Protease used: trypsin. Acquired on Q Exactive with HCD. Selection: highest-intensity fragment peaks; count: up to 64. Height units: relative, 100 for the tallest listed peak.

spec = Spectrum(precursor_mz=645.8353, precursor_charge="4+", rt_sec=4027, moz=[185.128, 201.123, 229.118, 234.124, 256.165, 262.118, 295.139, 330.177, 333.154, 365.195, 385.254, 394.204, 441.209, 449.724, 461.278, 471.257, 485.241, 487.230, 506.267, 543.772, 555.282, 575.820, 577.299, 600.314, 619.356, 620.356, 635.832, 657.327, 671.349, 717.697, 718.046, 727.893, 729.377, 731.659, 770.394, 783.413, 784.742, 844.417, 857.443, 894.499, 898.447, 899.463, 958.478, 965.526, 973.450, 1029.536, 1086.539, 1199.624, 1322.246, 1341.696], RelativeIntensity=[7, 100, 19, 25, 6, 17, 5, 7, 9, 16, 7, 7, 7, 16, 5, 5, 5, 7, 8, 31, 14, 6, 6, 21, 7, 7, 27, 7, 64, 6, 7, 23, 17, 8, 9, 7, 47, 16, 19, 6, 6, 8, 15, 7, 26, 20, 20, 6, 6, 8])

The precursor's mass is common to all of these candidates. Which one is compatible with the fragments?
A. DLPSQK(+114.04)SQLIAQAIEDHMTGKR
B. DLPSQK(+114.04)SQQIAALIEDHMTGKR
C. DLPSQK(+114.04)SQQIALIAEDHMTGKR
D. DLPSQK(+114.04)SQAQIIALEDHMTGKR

Choice B (DLPSQK(+114.04)SQQIAALIEDHMTGKR).

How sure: 0.99
Fragment annotation:
- int IA, 185.128
- a2, 201.123
- b2, 229.118
- int IAA, 256.165
- int K(+114.04)S, 330.177
- y6++, 365.195
- y4, 461.278
- y8++, 487.230
- y9++, 543.772
- y10++, 600.314
- y11++, 635.832
- y12++, 671.349
- y13++, 727.893
- y6, 729.377
- y20+++, 784.742
- y7, 844.417
- y16++, 899.463
- y8, 973.450
- y9, 1086.539
- y10, 1199.624
- y12, 1341.696